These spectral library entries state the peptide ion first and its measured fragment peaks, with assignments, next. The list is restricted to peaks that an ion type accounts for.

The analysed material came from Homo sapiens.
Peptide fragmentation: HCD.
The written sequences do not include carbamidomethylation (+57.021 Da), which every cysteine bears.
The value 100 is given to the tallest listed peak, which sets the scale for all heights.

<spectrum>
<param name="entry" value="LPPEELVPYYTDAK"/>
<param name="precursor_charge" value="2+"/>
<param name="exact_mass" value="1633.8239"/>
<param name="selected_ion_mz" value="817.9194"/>
<x>129.103 130.087 136.076 147.113 169.134 183.149 197.129 211.144 218.150 227.103 324.154 356.144 434.224 453.197 469.230 566.282 568.299 597.291 640.261 665.350 761.376 778.431 839.392 857.403 956.471 1069.558 1198.592 1424.696</x>
<y>36 7 14 10 11 42 10 26 14 9 7 16 9 9 17 13 11 7 10 22 100 8 8 95 13 8 9 53</y>
<annotation>"y1-H2O+" "y1-NH3+" "Imm-Y" "y1+" "int VP-CO" "a2+" "int VP" "b2+" "y2+" "int PE" "int PPE" "int PEE" "y4+" "int PPEE" "int PEEL" "b5+" "int PEELV" "y5+" "int PYYTD" "int PPEELV" "y13++" "b7+" "y7-H2O+" "y7+" "y8+" "y9+" "y10+" "y12+"</annotation>
</spectrum>
Probability correct: 99%

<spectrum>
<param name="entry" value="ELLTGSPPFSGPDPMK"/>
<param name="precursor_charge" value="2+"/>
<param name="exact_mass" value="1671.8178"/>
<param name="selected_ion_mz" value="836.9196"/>
<x>147.113 215.140 225.124 243.135 246.109 338.209 342.183 356.219 357.141 359.193 375.207 439.257 457.267 488.237 536.762 583.314 587.288 601.264 644.310 731.341 878.411 975.465 1054.507 1072.517 1159.549 1198.558 1216.572 1299.606 1317.620 1430.699</x>
<y>4 50 7 50 4 8 4 9 4 3 24 11 4 8 33 9 6 4 15 13 6 22 6 100 19 5 40 4 34 6</y>
<annotation>"y1+" "a2+" "b2-H2O+" "b2+" "int TGS" "b3-H2O+" "int PPF" "b3+" "int SGPD" "int LTGS" "y3+" "b4-H2O+" "b4+" "y9++" "y10++" "b6-H2O+" "y5+" "int PFSGPD" "y6+" "y7+" "y8+" "y9+" "y10-H2O+" "y10+" "y11+" "y12-H2O+" "y12+" "y13-H2O+" "y13+" "y14+"</annotation>
</spectrum>
Probability correct: 99%